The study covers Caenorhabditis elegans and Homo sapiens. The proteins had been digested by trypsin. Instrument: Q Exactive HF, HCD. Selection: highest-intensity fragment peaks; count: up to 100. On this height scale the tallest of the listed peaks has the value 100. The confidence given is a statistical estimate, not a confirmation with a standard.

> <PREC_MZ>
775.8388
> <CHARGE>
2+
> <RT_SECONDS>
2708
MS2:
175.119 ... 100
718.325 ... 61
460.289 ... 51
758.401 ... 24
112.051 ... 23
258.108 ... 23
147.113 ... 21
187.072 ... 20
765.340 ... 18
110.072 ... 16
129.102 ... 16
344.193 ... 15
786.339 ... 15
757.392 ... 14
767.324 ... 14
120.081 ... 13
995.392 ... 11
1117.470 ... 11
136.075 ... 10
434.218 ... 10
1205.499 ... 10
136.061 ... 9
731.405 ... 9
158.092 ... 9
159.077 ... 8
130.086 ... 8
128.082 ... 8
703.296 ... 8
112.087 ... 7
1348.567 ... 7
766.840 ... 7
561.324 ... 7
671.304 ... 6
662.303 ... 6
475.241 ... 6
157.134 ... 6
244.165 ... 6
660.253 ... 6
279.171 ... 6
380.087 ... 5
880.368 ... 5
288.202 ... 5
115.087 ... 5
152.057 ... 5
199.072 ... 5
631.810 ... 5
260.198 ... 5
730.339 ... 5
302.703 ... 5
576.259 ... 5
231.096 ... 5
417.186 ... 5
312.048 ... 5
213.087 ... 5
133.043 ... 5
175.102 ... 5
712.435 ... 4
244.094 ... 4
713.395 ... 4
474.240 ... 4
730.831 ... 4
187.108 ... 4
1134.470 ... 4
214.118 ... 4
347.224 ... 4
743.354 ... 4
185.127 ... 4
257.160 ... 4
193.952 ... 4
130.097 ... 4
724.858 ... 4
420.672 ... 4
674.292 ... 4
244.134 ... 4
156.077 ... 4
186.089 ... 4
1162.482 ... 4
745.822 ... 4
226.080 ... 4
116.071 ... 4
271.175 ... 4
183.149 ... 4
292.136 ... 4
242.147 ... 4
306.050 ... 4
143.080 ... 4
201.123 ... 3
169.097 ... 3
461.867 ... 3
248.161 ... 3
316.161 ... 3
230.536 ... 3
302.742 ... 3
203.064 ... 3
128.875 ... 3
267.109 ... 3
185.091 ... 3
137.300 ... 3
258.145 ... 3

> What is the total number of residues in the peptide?
Residue count: 14.

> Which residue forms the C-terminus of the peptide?
R, arginine.

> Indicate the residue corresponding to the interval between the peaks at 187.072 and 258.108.
Delta = 71.036; match: alanine (A) (residue mass 71.037).

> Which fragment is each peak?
{"175.119": "y1 +R", "434.218": "y3 +C[+57.0215]V", "765.340": "y6 +AME", "880.368": "y7 +D", "995.392": "y8 +D", "718.325": "y13++", "187.072": "b2 +DA", "258.108": "b3 +A", "786.339": "b8", "158.092": "y1-NH3", "257.160": "y2-NH3", "1134.470": "y9-NH3", "1205.499": "y10-NH3", "674.292": "y12-NH3++", "159.077": "a2", "766.840": "p-H2O++", "767.324": "p-NH3++", "115.087": "int AA-CO", "143.080": "int AA", "214.118": "int AAA", "112.087": "R-NH3 immonium", "133.043": "C(cam) immonium"}

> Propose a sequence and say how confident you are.
DAAAARDDAMEC[+57.0215]VR (99%)